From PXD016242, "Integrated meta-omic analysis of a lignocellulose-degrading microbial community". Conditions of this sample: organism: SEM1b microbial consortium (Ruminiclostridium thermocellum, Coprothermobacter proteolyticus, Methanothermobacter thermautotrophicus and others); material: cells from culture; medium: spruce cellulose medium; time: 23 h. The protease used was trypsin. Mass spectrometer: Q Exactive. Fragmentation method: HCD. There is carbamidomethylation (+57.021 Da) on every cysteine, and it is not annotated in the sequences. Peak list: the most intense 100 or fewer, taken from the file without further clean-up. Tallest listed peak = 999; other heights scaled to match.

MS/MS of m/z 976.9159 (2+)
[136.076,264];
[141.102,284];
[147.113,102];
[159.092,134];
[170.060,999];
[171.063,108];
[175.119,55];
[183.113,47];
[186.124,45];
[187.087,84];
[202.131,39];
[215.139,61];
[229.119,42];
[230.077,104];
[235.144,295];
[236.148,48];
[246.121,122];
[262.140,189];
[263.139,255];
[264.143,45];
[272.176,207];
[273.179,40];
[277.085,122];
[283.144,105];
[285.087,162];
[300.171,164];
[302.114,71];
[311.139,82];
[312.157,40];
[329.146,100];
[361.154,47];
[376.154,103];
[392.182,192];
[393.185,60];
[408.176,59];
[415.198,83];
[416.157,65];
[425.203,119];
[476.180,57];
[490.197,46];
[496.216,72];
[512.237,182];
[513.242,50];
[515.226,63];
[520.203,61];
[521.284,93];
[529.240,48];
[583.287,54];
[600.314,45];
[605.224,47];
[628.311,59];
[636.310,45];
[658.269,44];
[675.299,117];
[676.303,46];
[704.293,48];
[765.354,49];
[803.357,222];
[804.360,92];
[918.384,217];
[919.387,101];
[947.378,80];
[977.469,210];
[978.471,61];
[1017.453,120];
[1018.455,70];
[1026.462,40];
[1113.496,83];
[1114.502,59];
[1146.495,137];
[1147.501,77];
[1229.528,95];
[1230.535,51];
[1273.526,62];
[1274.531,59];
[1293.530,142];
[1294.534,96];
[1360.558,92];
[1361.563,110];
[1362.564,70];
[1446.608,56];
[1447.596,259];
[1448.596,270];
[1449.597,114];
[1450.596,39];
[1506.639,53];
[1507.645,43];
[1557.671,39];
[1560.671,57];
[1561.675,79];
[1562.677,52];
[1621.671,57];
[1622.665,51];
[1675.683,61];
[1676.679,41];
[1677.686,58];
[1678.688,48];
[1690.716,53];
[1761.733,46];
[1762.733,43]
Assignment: YVEISSCSNFEDFQAR with an M+1 precursor
Probability: 80%
Next best: something unlisted (confidence 20%)
Assigned peaks: 235.144 [a2], 1448.596 [y12+i], 136.076 [immonium Y], 1447.596 [y12], 263.139 [b2], 392.182 [b3], 1449.597 [y12+2i], 1361.563 [y11+i], 521.284 [y4], 1360.558 [y11], 1113.496 [y9], 1561.675 [y13+i], 1362.564 [y11+2i], 1273.526 [y10], 520.203 [int. EDFQ], 393.185 [b3+i], 1274.531 [y10+i], 1114.502 [y9+i], 1560.671 [y13], 175.119 [y1], 1562.677 [y13+2i], 765.354 [y6], 236.148 [a2+i], 636.310 [y5], 264.143 [b2+i], 1026.462 [y8], 1450.596 [y12+3i]